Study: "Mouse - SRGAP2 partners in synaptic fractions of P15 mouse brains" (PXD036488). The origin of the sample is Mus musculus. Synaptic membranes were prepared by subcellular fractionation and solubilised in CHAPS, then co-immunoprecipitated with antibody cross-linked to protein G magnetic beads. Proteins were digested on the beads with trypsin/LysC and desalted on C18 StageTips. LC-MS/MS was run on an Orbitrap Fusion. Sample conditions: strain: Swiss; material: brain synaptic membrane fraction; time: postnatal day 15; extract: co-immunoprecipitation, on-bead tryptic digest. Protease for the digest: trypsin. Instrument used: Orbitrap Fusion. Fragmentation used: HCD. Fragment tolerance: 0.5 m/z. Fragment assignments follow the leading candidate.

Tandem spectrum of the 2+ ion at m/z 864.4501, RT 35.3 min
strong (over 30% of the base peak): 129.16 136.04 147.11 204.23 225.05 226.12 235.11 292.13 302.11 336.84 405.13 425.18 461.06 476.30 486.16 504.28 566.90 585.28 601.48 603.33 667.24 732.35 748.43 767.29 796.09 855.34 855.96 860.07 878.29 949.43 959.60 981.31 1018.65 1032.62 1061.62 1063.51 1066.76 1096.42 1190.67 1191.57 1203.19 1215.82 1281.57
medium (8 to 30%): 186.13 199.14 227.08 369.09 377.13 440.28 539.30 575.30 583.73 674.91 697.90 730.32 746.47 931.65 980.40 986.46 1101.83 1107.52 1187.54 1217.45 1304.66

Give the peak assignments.
748.43 is y7; 1061.62 is y10; 1190.67 is y11; 796.09 is y15 2+; 225.05 is b2; 425.18 is b4; 667.24 is b6; 980.40 is b9; 1281.57 is b12; 730.32 is y7-H2O; 855.34 is prec-H2O 2+

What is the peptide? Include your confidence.
HSEALEALETSIKGSR
Est. probability: 99%

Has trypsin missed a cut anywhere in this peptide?
1, located after K13.

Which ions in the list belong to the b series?
b2, b4, b6, b9 and b12.